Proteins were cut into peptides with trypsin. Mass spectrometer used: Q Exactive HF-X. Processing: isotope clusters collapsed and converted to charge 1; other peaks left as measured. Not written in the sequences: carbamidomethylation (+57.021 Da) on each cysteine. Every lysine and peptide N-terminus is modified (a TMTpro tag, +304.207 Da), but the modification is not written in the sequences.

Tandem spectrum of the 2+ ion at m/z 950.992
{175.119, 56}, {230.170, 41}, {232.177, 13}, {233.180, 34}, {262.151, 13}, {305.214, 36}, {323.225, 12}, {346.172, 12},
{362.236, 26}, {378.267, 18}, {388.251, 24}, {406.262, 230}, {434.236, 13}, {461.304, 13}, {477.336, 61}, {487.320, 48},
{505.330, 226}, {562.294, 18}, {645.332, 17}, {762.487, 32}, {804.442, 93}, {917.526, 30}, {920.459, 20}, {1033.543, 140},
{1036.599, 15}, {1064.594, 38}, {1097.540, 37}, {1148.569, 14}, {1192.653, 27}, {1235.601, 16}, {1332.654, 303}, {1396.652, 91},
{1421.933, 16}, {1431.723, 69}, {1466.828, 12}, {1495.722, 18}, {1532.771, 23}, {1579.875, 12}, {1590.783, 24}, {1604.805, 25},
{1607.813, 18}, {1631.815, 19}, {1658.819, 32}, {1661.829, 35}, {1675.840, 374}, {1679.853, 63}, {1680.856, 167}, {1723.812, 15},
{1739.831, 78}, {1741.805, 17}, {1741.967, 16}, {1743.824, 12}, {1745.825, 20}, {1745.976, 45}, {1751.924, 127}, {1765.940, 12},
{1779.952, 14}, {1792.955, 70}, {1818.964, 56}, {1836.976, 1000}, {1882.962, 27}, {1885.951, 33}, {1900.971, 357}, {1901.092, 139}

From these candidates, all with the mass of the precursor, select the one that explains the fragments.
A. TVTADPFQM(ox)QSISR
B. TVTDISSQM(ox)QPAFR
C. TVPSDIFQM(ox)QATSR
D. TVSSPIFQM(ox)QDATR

C, namely TVPSDIFQM(ox)QATSR. The matched b and y ions number 6 for A, 5 for B, 13 for C and 6 for D.

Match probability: 0.99
Assignments:
y1 175.119
y2 262.151
intact tag 305.214
y3-NH3 346.172
a1 378.267
b1 406.262
y4 434.236
a2 477.336
b2-H2O 487.320
b2 505.330
y5 562.294
y6-CH4SO 645.332
b5 804.442
b6 917.526
y8-CH4SO 920.459
y9-CH4SO 1033.543
a7 1036.599
b7 1064.594
y9 1097.540
y10-CH4SO 1148.569
b8 1192.653
y11-CH4SO 1235.601
y12-CH4SO 1332.654
y12 1396.652
y13-CH4SO 1431.723
y13 1495.722
p 1900.971